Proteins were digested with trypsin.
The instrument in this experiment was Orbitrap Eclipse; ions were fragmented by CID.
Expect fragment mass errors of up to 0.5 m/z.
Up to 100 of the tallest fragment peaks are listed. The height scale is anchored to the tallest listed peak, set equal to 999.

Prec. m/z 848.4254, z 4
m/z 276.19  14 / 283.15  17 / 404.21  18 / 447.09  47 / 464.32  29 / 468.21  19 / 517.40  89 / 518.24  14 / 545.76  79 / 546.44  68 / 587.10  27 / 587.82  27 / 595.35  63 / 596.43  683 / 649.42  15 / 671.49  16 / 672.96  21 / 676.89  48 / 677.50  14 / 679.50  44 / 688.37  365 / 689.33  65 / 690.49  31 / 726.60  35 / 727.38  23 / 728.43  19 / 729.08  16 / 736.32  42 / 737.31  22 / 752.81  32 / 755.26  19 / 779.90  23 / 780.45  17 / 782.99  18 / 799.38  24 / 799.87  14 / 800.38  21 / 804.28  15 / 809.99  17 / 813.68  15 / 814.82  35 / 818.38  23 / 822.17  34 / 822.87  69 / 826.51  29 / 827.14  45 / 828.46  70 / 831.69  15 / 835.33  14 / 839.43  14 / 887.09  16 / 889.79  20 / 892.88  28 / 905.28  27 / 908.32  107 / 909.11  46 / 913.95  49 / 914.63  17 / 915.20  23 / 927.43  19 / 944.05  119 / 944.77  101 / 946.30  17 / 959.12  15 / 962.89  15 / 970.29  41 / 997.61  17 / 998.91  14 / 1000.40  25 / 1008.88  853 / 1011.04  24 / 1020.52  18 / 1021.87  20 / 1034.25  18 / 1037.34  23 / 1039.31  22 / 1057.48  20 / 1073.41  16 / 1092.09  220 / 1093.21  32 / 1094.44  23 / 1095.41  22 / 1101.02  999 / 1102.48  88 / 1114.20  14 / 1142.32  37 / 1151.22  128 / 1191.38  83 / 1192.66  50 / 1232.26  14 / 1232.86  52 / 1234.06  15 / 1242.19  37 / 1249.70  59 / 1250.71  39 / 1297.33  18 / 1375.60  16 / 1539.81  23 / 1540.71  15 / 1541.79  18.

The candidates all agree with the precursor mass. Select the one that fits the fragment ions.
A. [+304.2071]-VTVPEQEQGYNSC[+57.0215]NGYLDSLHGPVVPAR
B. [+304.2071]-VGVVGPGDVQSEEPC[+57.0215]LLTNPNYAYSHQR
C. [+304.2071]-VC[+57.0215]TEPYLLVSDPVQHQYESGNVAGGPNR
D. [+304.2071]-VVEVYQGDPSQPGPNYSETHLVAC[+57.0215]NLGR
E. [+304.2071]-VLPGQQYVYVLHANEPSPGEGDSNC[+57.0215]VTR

Result: E, [+304.2071]-VLPGQQYVYVLHANEPSPGEGDSNC[+57.0215]VTR.

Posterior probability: 99%
Peak assignments: 1101.02 (b17++), 1008.88 (b15++), 596.43 (y11++ or b3-H2O), 688.37 (y13++), 1151.22 (y21++), 944.05 (b14++), 908.32 (y8), 517.40 (b2), 1191.38 (y11), 913.95 (y17++), 736.32 (y6), 970.29 (y18++), 1242.19 (b20++), 752.81 (y14++), 799.38 (b5), 1037.34 (y9), 737.31 (y6 isotope), 518.24 (b2 isotope)